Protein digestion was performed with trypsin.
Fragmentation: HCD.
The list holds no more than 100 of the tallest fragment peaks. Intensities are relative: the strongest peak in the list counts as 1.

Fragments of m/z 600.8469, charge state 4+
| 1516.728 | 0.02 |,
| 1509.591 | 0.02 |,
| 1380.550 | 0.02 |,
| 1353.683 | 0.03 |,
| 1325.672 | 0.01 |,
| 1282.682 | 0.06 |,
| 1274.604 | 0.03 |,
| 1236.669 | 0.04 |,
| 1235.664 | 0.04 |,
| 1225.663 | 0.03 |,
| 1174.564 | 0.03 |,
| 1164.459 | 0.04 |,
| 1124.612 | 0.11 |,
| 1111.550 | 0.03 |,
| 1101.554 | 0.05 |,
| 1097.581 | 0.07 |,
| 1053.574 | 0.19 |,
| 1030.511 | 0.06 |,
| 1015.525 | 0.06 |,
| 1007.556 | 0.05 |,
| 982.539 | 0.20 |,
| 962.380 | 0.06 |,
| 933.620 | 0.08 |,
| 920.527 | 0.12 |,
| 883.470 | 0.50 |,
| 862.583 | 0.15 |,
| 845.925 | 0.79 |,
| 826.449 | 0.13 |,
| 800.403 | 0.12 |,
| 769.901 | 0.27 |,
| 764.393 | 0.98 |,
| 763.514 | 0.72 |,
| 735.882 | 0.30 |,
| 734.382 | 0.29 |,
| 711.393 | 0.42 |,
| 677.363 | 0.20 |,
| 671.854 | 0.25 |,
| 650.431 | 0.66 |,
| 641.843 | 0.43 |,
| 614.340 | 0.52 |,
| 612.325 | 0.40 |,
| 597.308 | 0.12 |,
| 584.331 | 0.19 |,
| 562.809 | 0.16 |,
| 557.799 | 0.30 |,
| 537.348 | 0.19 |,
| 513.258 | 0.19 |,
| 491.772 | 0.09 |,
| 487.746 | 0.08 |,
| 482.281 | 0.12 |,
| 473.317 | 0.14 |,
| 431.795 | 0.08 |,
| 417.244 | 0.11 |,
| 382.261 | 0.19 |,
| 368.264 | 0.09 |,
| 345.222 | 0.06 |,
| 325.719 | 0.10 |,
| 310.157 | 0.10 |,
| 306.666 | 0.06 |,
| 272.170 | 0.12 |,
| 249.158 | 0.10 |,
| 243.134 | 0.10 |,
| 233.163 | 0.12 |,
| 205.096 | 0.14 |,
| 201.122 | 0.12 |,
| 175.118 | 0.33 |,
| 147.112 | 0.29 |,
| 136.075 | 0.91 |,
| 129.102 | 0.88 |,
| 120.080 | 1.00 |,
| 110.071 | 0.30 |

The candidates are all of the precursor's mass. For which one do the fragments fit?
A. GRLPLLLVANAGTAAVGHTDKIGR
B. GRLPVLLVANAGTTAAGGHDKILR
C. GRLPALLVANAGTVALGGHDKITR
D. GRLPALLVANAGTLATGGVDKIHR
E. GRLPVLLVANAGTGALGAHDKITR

Option A. Matched b and y ions by option: 24 for A, 2 for B, 3 for C, 4 for D and 2 for E.

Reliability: 0.99
Peak annotations: 110.071 -> imm. H; 175.118 -> y(1); 325.719 -> b(6) 2+; 345.222 -> y(3); 382.261 -> b(7) 2+; 431.795 -> b(8) 2+; 473.317 -> y(4); 491.772 -> y(9) 2+; 537.348 -> b(5); 562.809 -> y(11) 2+; 641.843 -> y(13) 2+; 650.431 -> b(6); 677.363 -> y(14) 2+; 734.382 -> y(15) 2+; 763.514 -> b(7); 769.901 -> y(16) 2+; 826.449 -> y(7); 862.583 -> b(8); 883.470 -> y(8); 933.620 -> b(9); 982.539 -> y(9); 1053.574 -> y(10); 1124.612 -> y(11); 1225.663 -> y(12); 1282.682 -> y(13)